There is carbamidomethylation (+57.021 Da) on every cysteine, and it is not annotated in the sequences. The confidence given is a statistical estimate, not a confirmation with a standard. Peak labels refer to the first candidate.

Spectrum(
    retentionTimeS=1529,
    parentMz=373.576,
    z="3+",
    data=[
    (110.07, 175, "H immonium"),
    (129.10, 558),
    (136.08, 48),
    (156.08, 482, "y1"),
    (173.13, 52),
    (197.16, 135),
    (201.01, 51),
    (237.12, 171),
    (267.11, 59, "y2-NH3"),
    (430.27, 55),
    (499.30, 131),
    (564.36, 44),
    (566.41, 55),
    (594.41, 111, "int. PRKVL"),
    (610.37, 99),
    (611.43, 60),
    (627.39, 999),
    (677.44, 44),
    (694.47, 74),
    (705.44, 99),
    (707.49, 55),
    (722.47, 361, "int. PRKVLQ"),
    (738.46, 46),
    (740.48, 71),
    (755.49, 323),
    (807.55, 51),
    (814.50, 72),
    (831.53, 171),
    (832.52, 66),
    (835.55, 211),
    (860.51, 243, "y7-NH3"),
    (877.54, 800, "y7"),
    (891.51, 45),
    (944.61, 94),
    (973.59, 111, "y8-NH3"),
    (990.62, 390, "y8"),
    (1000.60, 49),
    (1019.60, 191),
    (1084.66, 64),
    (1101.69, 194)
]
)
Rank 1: KLPRKVLQH (confidence 0.90)
Molecular formula: C51H91N17O11; Calculated monoisotopic mass: 1117.7084 Da; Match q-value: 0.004; Protein's organism: Homo sapiens; Order not shown by the fragments: P3-Q8

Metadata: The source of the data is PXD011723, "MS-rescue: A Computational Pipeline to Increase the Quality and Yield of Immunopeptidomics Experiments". The sample derives from Homo sapiens. Immunopeptidomics of the Jurkat T-cell leukemia line, in which HLA class I peptides were isolated after cell lysis with different detergents at concentrations above or below their critical micelle concentration. The data serve to test a computational pipeline that refines peptide-spectrum assignment using the HLA allele binding specificities of the cell line. Experimental condition: strain: Jurkat; material: cells; health: T-cell acute lymphoblastic leukemia; treatment: lysis with sodium deoxycholate; dose: 0.25% (w/v); extract: HLA class I immunoprecipitation (W6/32); fraction: pooled odd fractions. Data were acquired on peptides that had not been treated with a protease. MS/MS acquired on Orbitrap Fusion Lumos.